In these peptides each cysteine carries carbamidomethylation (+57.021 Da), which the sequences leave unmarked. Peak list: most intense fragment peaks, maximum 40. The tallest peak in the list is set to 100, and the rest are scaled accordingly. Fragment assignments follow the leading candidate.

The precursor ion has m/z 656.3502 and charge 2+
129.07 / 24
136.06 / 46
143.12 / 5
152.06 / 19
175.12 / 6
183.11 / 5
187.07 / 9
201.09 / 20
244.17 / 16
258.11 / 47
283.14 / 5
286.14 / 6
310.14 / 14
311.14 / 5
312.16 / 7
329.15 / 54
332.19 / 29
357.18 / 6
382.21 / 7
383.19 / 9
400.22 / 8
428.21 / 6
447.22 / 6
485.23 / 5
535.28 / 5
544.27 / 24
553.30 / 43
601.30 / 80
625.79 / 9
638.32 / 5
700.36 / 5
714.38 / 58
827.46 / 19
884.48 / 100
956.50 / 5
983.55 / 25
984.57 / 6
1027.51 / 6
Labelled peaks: y10 (884.48), y7 (601.30), y8 (714.38), b4 (329.15), b3 (258.11), y4 (332.19), y11 (983.55), y6 (544.27), internal EA (201.09), y9 (827.46), internal LGPN(+0.98) (383.19), internal GE (187.07), a5 (400.22), y5 (447.22), b5 (428.21), internal GEAV (357.18), b4-H2O (311.14), b6 (485.23)
Top candidate: AGEAVGILGPN(+0.98)GAGK
Match probability: 0.98
Mods: deamidation on N11 | Calculated mass: 1310.6830 Da | Precursor error: +2.1 ppm | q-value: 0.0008 | From protein: Lipopolysaccharide export system ATP-binding protein LptB (BruAb1_0153, Q57FL9) | Species: Brucella abortus | Precursor neutral mass: 1310.686 Da | Residues the ladder does not order: A1-E3, G12-K15

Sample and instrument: Sample from Brucella abortus. Experimental condition: strain: 104-M; material: cells. Digestion protease: trypsin. Tandem mass spectra were obtained on Q Exactive.